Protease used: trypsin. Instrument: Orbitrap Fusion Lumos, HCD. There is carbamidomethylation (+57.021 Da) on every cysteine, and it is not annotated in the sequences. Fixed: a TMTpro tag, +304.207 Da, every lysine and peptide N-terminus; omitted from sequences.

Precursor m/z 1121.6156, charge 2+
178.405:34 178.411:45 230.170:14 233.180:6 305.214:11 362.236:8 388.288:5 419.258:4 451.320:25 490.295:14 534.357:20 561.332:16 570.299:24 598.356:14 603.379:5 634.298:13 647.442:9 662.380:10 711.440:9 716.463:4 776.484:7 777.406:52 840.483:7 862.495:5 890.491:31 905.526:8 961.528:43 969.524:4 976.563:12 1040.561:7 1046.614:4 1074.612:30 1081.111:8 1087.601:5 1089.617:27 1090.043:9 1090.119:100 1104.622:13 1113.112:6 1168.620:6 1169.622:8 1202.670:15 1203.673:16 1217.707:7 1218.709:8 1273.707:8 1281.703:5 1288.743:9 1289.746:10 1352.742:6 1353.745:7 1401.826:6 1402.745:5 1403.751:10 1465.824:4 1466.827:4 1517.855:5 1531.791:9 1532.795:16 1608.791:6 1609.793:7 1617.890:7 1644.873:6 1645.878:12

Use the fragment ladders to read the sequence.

Precursor at m/z 1121.6156 and 2+, hence neutral mass 2241.217 Da.

Beginning at water plus a proton (19.018), read the y ions from the C-terminus:
y1 451.320: +432.302 = K(+304.21)
y2 598.356: +147.036 = M(+15.99)
y3 711.440: +113.084 = L/I
y4 840.483: +129.043 = E
y5 969.524: +129.041 = E
y6 1040.561: +71.037 = A
y7 1168.620: +128.059 = Q
y8 1281.703: +113.083 = L/I
y9 1352.742: +71.039 = A
y10 1465.824: +113.082 = L/I
Spacing between the final y ion and MH+: 776.40 = residues not identified by this step

b ions in order from the N-terminus, measured from a proton (1.007):
b1 362.236: +361.229 = G with the terminal +304.21
b2 490.295: +128.059 = Q
b3 561.332: +71.037 = A
b4 662.380: +101.048 = T
b5 777.406: +115.026 = D
b6 890.491: +113.085 = L/I
b7 961.528: +71.037 = A
b8 1074.612: +113.084 = L/I
b9 1202.670: +128.058 = Q
b10 1273.707: +71.037 = A
b11 1402.745: +129.038 = E
b12 1531.791: +129.046 = E
b13 1644.873: +113.082 = L/I
From: last b ion; to: whole peptide (MH+ - H2O); difference: 579.34 = a gap consistent with K(+304.21) + M(+15.99)

Record: peptide GQATDIAIQAEEIM[Oxidation]K, matched; mass 2241.217 Da, calculated. These steps cannot tell L from I.

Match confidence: secure
Interpreted peaks: whole tag at 305.214, b1 at 362.236, y1 at 451.320, b2 at 490.295, y2-CH4SO at 534.357, b3 at 561.332, y2 at 598.356, y3-CH4SO at 647.442, b4 at 662.380, y3 at 711.440, y4-CH4SO at 776.484, b5 at 777.406, y4 at 840.483, a6 at 862.495, b6 at 890.491, y5-CH4SO at 905.526, b7 at 961.528, y5 at 969.524, y6-CH4SO at 976.563, y6 at 1040.561, a8 at 1046.614, b8 at 1074.612, prec-CH4SO++ at 1089.617, y7-CH4SO at 1104.622, prec-NH3++ at 1113.112, y7 at 1168.620, y7 M+1 at 1169.622, b9 at 1202.670, b9 M+1 at 1203.673, y8-CH4SO at 1217.707, y8-CH4SO M+1 at 1218.709, b10 at 1273.707, y8 at 1281.703, y9-CH4SO at 1288.743, y9-CH4SO M+1 at 1289.746, y9 at 1352.742, y9 M+1 at 1353.745, y10-CH4SO at 1401.826, b11 at 1402.745, y10 at 1465.824, y10 M+1 at 1466.827, b12 at 1531.791, b12 M+1 at 1532.795, b13 at 1644.873